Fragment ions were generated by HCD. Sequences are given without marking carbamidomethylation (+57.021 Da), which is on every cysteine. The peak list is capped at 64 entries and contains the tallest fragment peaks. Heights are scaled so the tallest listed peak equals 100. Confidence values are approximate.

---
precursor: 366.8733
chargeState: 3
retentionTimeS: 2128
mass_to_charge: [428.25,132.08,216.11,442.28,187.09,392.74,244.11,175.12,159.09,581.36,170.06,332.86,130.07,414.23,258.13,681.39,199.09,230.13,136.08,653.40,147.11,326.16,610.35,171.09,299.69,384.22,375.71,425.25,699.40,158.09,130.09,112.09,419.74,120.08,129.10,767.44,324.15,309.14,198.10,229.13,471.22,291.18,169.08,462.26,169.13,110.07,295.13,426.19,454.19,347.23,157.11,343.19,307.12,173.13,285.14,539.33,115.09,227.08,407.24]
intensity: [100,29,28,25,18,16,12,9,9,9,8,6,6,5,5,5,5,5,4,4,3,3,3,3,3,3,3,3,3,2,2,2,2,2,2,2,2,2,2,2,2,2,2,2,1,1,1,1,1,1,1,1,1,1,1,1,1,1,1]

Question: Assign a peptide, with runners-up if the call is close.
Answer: GWAWRPVAR
Confidence: confident, 99%
Also possible: none close

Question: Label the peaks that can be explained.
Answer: 112.09 imm(R-NH3), 157.11 y1-H2O, 158.09 y1-NH3, 159.09 imm(W), 175.12 y1, 216.11 a2, 229.13 y2-NH3, 230.13 int(WA-CO), 244.11 b2, 258.13 int(WA), 291.18 y5-NH3^2, 299.69 y5^2, 343.19 int(WR), 384.22 y6-NH3^2, 392.74 y6^2, 414.23 int(AWR), 419.74 y7-NH3^2, 425.25 y4-NH3, 428.25 y7^2, 442.28 y4, 581.36 y5-NH3, 767.44 y6-NH3

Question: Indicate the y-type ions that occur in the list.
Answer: y1, y4, y5, y6 and y7.

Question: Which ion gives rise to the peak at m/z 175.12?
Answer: m/z 175.12 represents y1, namely the last residue (R), charge 1+.